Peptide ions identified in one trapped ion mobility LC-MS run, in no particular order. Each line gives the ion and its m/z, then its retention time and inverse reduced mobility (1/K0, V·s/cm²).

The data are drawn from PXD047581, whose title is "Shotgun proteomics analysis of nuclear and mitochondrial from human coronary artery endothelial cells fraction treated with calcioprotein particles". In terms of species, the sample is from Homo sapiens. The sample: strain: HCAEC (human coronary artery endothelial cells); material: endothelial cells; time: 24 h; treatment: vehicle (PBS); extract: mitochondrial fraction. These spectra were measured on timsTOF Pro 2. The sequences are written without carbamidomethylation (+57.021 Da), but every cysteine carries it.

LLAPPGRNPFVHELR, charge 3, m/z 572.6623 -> 1/K0 0.867, RT 27.4 min
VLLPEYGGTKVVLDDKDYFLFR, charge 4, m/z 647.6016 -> 1/K0 0.910, RT 46.2 min
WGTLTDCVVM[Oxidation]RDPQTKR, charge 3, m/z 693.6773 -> 1/K0 0.925, RT 20.4 min
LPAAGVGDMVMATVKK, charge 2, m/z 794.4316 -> 1/K0 1.119, RT 33.4 min
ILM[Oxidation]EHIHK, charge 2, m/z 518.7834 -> 1/K0 0.854, RT 8.8 min
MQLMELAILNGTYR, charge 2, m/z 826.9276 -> 1/K0 1.078, RT 48.6 min
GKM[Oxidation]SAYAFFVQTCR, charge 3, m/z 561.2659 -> 1/K0 0.854, RT 28.2 min
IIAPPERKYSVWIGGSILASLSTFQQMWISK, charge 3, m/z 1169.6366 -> 1/K0 1.171, RT 53.5 min
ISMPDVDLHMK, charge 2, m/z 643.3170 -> 1/K0 0.981, RT 31.7 min
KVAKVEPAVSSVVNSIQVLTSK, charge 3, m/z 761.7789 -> 1/K0 0.942, RT 40.4 min
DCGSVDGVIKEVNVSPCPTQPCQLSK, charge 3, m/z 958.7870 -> 1/K0 1.029, RT 34.7 min
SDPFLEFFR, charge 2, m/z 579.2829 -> 1/K0 0.882, RT 48.5 min
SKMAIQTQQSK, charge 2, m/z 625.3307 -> 1/K0 0.925, RT 8.5 min